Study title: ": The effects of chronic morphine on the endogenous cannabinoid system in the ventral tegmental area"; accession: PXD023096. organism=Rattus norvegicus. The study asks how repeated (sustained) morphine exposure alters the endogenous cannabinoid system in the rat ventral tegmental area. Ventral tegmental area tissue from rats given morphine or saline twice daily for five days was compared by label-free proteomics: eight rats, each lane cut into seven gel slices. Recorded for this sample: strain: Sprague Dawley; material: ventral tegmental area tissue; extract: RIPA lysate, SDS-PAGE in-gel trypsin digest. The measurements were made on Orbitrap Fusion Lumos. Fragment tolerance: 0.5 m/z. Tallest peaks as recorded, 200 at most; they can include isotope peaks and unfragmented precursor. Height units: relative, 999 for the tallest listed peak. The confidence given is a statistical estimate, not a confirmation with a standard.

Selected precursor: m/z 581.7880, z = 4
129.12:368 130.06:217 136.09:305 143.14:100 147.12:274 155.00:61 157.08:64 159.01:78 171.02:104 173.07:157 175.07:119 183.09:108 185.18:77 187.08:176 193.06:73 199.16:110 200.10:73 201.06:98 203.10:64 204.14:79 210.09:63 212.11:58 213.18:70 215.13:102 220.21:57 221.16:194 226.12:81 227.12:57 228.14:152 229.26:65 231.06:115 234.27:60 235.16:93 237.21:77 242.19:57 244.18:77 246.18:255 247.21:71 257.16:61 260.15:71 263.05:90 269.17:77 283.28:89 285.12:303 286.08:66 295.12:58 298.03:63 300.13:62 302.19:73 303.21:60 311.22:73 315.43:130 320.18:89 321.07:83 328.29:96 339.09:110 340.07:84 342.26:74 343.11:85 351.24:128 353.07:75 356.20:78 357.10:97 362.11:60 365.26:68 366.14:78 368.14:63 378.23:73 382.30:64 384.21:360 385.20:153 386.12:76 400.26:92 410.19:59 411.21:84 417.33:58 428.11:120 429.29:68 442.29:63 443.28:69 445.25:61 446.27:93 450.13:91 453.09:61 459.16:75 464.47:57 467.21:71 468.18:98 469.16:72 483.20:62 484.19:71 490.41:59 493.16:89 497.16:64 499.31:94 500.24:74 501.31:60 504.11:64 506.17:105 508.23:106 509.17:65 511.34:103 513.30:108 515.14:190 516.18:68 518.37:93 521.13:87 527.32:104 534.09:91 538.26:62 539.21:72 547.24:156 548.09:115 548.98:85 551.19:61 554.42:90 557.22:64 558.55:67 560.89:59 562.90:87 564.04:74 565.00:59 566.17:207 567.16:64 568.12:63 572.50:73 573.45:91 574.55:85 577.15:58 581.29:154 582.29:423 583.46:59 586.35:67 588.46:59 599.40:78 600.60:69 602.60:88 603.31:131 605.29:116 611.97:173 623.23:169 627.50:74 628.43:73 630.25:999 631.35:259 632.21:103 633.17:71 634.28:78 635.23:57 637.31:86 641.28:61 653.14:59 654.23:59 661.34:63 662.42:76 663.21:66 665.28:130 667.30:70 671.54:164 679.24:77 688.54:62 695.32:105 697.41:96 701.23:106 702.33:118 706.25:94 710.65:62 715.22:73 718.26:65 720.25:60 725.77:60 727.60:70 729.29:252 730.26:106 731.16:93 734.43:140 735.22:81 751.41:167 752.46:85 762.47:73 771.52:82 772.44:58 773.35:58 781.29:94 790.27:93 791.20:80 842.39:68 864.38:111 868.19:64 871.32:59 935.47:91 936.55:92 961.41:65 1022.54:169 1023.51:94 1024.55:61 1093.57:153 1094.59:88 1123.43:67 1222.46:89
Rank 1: M[Oxidation]HVMDVQGSTEASAIKDYVVK (firm, 98%)
Mods: oxidation on M1 | Explained intensity: 30% | Bonds covered: 14 of 20 | Protein: Protein disulfide-isomerase A4 (Pdia4, P38659) | Observed mass: 2323.123 Da | Residues the ladder does not order: M1-H2, Q7-T10, A14-I15, Y18-V19
Ion assignments: b5 630.25, y1-H2O 129.12, b3 384.21, imm(Y) 136.09, b2 285.12, y1 147.12, b5 isotope 631.35, y2 246.18, b6 729.29, b4 515.14, y11²⁺ 611.97, y5 623.23, y9 1022.54, y6 751.41, y10²⁺ 547.24, y10 1093.57, y2-H2O 228.14, y14²⁺ or y6-NH3 734.43, y5-H2O 605.29, y4 508.23, b6 isotope 730.26, b13²⁺ 695.32, b2²⁺ 143.14, y9 isotope 1023.51, y8 935.47, y10 isotope 1094.59, y6 isotope 752.46, b3-H2O 366.14, a3 356.20, b4 isotope 516.18, b4-H2O 497.16